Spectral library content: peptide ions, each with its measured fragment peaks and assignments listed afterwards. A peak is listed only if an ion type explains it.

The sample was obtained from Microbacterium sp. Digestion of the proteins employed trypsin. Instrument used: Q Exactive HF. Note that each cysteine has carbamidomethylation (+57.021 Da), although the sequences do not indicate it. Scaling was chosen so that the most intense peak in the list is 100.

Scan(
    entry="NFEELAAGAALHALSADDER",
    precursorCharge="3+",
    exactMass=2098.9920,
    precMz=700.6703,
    moz=[158.093, 175.119, 200.103, 234.124, 245.092, 262.119, 286.155, 304.162, 354.166, 372.177, 391.162, 406.161, 419.187, 692.290, 805.372, 876.402, 1013.469, 1126.551, 1325.649],
    intensity=[9, 36, 15, 100, 7, 31, 17, 66, 5, 5, 21, 6, 6, 15, 22, 35, 41, 8, 9],
    label=["y1-NH3", "y1", "internal-AAG", "a2", "b2-NH3", "b2", "y2-H2O", "y2", "internal-EEL-H2O", "internal-EEL", "b3", "internal-FEE", "y3", "y6", "y7", "y8", "y9", "y10", "y13"]
)
Posterior probability: 0.99

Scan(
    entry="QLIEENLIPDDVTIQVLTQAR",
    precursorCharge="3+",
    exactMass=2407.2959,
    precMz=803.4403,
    moz=[175.119, 246.156, 328.114, 427.181, 475.263, 588.346, 687.416, 815.469, 823.428, 840.437, 928.552, 953.530, 1029.609, 1455.769],
    intensity=[65, 26, 93, 27, 58, 61, 29, 100, 31, 32, 30, 17, 53, 73],
    label=["y1", "y2", "internal-PDD", "internal-PDDV", "y4", "y5", "y6", "y7", "b7-NH3", "b7", "y8", "b8", "y9", "y13"]
)
Posterior probability: 0.99

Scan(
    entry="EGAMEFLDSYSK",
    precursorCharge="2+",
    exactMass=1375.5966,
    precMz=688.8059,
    moz=[102.055, 104.053, 120.082, 129.102, 130.086, 136.075, 147.113, 159.076, 169.061, 175.090, 187.071, 203.066, 203.085, 216.134, 223.108, 229.117, 230.114, 233.094, 233.165, 234.145, 240.098, 249.123, 251.102, 258.108, 261.090, 261.160, 277.119, 298.139, 316.151, 348.117, 366.129, 371.138, 372.191, 376.186, 389.147, 390.199, 397.209, 408.158, 453.158, 463.216, 466.227, 484.240, 500.180, 505.231, 599.267, 694.343, 712.352, 841.409, 859.421, 970.453, 988.460, 1119.500, 1190.539, 1247.551],
    intensity=[13, 33, 13, 22, 8, 13, 14, 9, 26, 17, 50, 3, 13, 9, 2, 3, 3, 10, 6, 41, 23, 3, 5, 66, 46, 2, 6, 2, 5, 3, 2, 27, 2, 3, 5, 2, 23, 8, 2, 2, 2, 52, 19, 2, 51, 2, 54, 5, 100, 24, 65, 28, 8, 3],
    label=["a1", "Imm-M", "Imm-F", "y1-H2O", "y1-NH3", "Imm-Y", "y1", "a2", "b2-H2O", "internal-AM-CO", "b2", "internal-DS", "internal-AM", "y2-H2O", "internal-SY-CO", "internal-LD", "a3", "internal-ME-CO", "internal-FL-CO", "y2", "b3-H2O", "internal-EF-CO", "internal-SY", "b3", "internal-ME", "internal-FL", "internal-EF", "internal-LDS-H2O", "internal-LDS", "internal-DSY-H2O", "internal-DSY", "b4-H2O", "internal-EFL-H2O", "internal-FLD", "b4", "internal-EFL", "y3", "internal-MEF", "internal-DSYS", "internal-FLDS", "y4-H2O", "y4", "b5-H2O", "internal-EFLD", "y5", "y6-H2O", "y6", "y7-H2O", "y7", "y8-H2O", "y8", "y9", "y10", "y11"]
)
Posterior probability: 0.99

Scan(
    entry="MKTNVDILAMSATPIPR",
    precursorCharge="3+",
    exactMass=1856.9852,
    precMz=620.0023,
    moz=[158.092, 175.119, 185.129, 216.099, 255.145, 272.172, 482.309, 583.355, 654.401, 689.336, 741.425, 802.410, 872.459, 915.491, 943.506, 986.540],
    intensity=[9, 65, 8, 9, 31, 33, 100, 50, 14, 9, 54, 32, 42, 14, 14, 16],
    label=["y1-NH3", "y1", "internal-LA", "internal-TN", "y2-NH3", "y2", "y4", "y5", "y6", "b6", "y7", "b7", "y8", "b8", "y9", "b9"]
)
Posterior probability: 0.98